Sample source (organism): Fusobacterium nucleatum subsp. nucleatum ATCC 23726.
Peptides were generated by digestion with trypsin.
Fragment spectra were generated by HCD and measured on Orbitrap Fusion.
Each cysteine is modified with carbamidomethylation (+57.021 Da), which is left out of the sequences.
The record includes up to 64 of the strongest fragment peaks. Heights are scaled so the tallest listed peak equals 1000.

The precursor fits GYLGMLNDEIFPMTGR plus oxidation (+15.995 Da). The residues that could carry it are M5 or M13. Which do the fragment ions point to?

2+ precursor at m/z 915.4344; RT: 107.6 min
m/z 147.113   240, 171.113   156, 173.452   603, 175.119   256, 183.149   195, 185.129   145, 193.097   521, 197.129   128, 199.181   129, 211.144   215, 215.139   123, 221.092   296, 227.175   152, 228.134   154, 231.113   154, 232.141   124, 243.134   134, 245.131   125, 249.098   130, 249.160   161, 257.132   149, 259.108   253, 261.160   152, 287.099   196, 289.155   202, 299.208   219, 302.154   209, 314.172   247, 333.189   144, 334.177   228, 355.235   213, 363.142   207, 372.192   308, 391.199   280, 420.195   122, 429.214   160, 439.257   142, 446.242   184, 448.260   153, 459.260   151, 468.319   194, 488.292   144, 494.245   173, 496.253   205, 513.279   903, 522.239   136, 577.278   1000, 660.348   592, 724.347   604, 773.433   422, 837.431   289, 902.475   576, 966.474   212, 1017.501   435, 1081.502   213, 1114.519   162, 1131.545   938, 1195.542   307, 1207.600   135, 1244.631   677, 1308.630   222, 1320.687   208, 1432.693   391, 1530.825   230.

The location is M13: GYLGMLNDEIFPM(+15.99)TGR. M13 accounts for y5 at 577.278, y6 at 724.347 and y10 at 1195.542, which M5 cannot do.

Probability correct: 99%
Peak assignments: 175.12 [y1] | 193.10 [a2] | 221.09 [b2] | 232.14 [y2] | 302.15 [LGM internal] | 333.19 [y3] | 334.18 [b3] | 391.20 [b4] | 494.25 [a5] | 513.28 [y5-CH4SO] | 522.24 [b5] | 577.28 [y5] | 660.35 [y6-CH4SO] | 724.35 [y6] | 773.43 [y7-CH4SO] | 837.43 [y7] | 902.48 [y8-CH4SO] | 966.47 [y8] | 1017.50 [y9-CH4SO] | 1081.50 [y9] | 1131.55 [y10-CH4SO] | 1195.54 [y10] | 1244.63 [y11-CH4SO] | 1308.63 [y11] | 1432.69 [y13-CH4SO]